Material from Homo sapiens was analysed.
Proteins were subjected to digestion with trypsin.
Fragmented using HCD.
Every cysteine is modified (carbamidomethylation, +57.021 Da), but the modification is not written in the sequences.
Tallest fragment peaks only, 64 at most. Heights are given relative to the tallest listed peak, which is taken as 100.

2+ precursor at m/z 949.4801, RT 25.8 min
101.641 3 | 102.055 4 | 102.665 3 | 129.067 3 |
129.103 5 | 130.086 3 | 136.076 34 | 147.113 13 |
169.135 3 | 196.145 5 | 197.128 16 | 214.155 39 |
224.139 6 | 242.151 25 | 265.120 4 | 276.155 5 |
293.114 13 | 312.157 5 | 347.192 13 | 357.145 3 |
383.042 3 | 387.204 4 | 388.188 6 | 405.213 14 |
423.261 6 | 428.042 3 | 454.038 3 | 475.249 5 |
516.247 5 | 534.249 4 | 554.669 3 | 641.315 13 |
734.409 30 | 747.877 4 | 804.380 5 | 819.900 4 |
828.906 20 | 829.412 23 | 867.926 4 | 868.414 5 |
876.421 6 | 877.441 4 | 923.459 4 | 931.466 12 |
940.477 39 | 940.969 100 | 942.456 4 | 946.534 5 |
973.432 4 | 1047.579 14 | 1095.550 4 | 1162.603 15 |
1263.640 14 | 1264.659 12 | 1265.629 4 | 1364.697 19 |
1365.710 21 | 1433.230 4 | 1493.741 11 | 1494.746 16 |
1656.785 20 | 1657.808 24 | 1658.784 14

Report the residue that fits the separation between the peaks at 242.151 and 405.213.
The two peaks differ by 163.062; this matches tyrosine (Y), residue mass 163.063.

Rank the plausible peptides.
QLYETTDTTTRLQAEK
How sure: 99%

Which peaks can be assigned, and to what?
- y1, 147.113
- y2, 276.155
- y3, 347.192
- y4, 475.249
- y8, 946.534
- y9, 1047.579
- y10, 1162.603
- y11, 1263.640
- y12, 1364.697
- y13, 1493.741
- y14++, 828.906
- b2, 242.151
- b3, 405.213
- b4, 534.249
- b15++, 876.421
- y1-H2O, 129.103
- y1-NH3, 130.086
- y14-H2O++, 819.900
- b2-H2O, 224.139
- b3-H2O, 387.204
- b3-NH3, 388.188
- b4-H2O, 516.247
- a2, 214.155
- precursor-H2O++, 940.477
- precursor-NH3++, 940.969
- YE-CO internal, 265.120
- YE internal, 293.114
- immonium E, 102.055
- immonium Y, 136.076
- y14++ 13C, 829.412
- y12 13C, 1365.710
- y13 13C, 1494.746

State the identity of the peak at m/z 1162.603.
mz=1162.603; ion=y10; description=the last 10 residues (DTTTRLQAEK), charge 1+

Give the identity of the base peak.
m/z 940.969 is assigned as precursor-NH3++, that is, the whole peptide after loss of ammonia.

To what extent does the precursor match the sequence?
The expected m/z is 949.4787, making the error +1.5 ppm.